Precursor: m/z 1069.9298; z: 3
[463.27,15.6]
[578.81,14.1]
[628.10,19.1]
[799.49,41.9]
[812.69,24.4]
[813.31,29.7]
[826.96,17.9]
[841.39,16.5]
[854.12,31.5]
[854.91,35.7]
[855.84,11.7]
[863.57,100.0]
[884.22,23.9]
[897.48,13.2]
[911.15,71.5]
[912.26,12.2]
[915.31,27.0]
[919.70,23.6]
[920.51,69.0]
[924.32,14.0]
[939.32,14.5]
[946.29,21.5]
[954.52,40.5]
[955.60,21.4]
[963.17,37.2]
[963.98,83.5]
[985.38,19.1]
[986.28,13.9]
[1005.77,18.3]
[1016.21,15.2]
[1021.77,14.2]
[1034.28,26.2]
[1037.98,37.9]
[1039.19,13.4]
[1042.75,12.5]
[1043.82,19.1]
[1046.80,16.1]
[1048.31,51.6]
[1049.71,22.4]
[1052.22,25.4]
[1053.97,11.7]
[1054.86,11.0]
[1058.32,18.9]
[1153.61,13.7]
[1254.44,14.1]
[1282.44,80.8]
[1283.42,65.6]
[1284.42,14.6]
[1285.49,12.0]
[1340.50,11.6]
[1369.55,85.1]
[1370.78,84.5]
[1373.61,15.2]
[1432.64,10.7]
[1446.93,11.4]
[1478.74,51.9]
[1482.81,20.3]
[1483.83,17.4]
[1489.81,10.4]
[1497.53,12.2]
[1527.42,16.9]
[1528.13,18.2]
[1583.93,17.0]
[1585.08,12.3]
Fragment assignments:
* 463.27 = y2
* 884.22 = y5
* 985.38 = y6
* 1282.44 = y9
* 1369.55 = y10
* 915.31 = b4
* 1254.44 = b7
* 812.69 = b10 2+
* 863.57 = b11 2+
* 920.51 = b12 2+
* 963.98 = b13 2+
* 1373.61 = b20 2+
* 897.48 = b4-H2O
* 1478.74 = b9-H2O
* 954.52 = b13-H2O 2+
* 1153.61 = b17-H2O 2+
* 986.28 = y6 isotope
* 1283.42 = y9 isotope
Candidates: {"[+229.1629]-SLK[+229.1629]QPLEQNQTISPLSTYEESK[+229.1629]": "highly likely"}
Modifications: a TMT 6/10/11-plex tag on the N-terminus, a TMT 6/10/11-plex tag on K3 and a TMT 6/10/11-plex tag on K22; Molecular formula: C133[13C]12H238N31[15N]3O46; Precursor mass error: +1.0 ppm; Share of listed intensity explained: 43%; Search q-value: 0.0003; Protein: Zinc finger protein 148 (ZNF148, Q9UQR1); Location: 400-421; Species: Homo sapiens; Stretches of unproven order: S1-Q4, P5-E7, Q8-Q10, P14-S16, Y18-E20, S21-K22

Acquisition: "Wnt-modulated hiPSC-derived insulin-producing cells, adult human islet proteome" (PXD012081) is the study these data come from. Material from Homo sapiens was analysed. Recorded for this sample: run type: fraction series; material: hiPSC-derived pancreatic endocrine cells and adult pancreatic islets (mixed in TMT pool); extract: basic pH reversed-phase peptide fraction. Protease used: trypsin. Instrument used: Orbitrap Fusion. Fragmentation used: CID. Fragment m/z values are accurate only to about 0.5.